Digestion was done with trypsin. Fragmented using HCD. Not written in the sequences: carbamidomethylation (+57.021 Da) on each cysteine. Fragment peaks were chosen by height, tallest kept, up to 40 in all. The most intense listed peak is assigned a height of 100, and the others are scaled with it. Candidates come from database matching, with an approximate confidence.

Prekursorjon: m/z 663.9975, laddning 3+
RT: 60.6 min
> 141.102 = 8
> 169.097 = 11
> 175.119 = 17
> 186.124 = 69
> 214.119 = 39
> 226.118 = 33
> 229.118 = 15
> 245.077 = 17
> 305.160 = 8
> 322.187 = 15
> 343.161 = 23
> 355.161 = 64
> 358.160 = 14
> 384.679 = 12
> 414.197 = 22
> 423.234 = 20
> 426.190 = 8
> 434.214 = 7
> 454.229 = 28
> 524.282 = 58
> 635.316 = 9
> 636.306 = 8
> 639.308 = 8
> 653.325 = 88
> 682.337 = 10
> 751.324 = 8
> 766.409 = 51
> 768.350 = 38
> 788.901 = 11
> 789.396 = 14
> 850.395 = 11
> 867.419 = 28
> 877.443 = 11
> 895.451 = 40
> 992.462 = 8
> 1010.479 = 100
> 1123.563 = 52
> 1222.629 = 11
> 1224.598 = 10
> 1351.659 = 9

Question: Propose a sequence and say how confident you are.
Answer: NVEAPQEVIDELETTFR (confidence 99%)

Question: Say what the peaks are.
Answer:
mz,ion
175.119,y1
322.187,y2
423.234,y3
524.282,y4
653.325,y5
766.409,y6
895.451,y7
1010.479,y8
1123.563,y9
1222.629,y10
788.901,y13^2
214.119,b2
343.161,b3
414.197,b4
639.308,b6
768.350,b7
867.419,b8
305.160,y2-NH3
635.316,y5-H2O
877.443,y7-H2O
992.462,y8-H2O
751.324,b7-NH3
850.395,b8-NH3
186.124,a2
141.102,internal-AP-CO
169.097,internal-AP
226.118,internal-PQ
229.118,internal-VE
245.077,internal-DE
355.161,internal-PQE
358.160,internal-IDE
454.229,internal-PQEV
682.337,internal-PQEVID
789.396,y13^2 13C

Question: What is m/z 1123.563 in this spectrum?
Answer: The m/z 1123.563 peak is y9, meaning the last 9 residues (IDELETTFR), charge 1+.